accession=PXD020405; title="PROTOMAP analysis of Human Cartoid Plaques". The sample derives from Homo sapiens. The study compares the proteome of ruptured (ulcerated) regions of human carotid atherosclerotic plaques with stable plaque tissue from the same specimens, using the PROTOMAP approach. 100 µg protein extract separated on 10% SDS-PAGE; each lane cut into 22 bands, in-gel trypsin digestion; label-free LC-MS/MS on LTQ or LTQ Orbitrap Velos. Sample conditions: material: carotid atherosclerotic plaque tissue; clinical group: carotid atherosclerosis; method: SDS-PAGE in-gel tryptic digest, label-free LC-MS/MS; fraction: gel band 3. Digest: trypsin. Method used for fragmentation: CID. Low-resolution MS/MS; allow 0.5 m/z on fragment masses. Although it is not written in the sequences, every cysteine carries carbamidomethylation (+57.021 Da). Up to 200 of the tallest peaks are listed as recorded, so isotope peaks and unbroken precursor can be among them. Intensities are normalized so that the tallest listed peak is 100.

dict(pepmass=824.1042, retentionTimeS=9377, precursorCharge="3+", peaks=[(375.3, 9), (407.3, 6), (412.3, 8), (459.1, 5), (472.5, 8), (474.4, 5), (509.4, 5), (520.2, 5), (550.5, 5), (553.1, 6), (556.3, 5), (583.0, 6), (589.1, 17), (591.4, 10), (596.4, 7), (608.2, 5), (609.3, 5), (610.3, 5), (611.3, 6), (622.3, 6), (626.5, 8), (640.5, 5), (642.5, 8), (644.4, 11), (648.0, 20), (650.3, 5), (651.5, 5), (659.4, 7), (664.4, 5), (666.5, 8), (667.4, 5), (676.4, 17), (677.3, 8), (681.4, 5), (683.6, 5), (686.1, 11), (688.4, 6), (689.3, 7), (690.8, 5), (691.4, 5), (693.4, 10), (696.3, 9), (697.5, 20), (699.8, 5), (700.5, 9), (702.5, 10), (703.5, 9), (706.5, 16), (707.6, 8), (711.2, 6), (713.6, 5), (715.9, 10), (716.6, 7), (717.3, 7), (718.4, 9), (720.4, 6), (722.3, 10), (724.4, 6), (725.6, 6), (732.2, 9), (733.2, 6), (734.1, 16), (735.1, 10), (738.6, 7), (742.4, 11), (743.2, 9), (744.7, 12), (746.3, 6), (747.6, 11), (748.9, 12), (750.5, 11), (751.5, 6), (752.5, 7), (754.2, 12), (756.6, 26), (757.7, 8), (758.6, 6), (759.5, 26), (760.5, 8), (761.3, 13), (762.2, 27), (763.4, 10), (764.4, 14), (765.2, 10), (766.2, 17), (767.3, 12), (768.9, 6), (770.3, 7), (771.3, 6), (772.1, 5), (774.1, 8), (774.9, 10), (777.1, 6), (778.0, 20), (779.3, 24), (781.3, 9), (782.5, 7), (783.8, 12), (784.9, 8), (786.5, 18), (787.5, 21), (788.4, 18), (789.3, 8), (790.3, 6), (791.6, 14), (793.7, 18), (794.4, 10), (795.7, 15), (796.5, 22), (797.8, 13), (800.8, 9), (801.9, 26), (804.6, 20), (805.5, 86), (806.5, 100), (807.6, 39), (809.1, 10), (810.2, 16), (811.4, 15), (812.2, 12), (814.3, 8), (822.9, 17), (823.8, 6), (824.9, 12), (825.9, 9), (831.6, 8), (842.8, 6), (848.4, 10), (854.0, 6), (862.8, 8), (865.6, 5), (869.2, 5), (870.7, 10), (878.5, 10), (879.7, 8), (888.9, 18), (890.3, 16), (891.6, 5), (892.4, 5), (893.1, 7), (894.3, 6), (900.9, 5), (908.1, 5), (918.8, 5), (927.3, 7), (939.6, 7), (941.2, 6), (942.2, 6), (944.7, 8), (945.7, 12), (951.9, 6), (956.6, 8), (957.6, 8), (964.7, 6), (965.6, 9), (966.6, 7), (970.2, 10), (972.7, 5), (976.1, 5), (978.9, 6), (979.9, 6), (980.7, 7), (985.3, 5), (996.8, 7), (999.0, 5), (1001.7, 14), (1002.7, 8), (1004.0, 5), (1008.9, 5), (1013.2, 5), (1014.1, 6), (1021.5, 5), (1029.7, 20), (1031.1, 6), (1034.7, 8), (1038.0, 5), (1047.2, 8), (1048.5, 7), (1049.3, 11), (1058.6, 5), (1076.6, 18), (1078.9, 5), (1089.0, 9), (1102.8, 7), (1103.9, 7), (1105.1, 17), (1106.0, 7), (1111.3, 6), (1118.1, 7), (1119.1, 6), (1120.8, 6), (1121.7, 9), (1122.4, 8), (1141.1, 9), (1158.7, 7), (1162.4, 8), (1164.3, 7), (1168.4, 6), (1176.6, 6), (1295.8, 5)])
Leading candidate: GVAALTSDPAVQAIVLDTASDVLDK with an M+1 precursor (prob. 85%)
Mods: none | Chemical formula: C107H181N27O39 | Calculated monoisotopic mass: 2468.3010 Da | Explained intensity: 9% | Cleavages seen: 12 of 24 | Protein match: Talin-1 (TLN1, Q9Y490) | Position in protein: 1137-1161 | Protein's organism: Homo sapiens | Residues the ladder does not order: G1-A3, A4-L5, T6-V11, Q12-A13, S20-V22, L23-D24
Peak assignments: [(375.3, "y3"), (676.4, "y6"), (747.6, "y7"), (848.4, "y8"), (1076.6, "y10"), (744.7, "y14 2+"), (1029.7, "y20 2+"), (1121.7, "y22 2+"), (412.3, "b5"), (591.4, "b13 2+"), (648.0, "b14 2+"), (754.2, "b16 2+"), (1162.4, "b24 2+"), (697.5, "b15 2+ or b8-H2O"), (677.3, "y6 M+1")]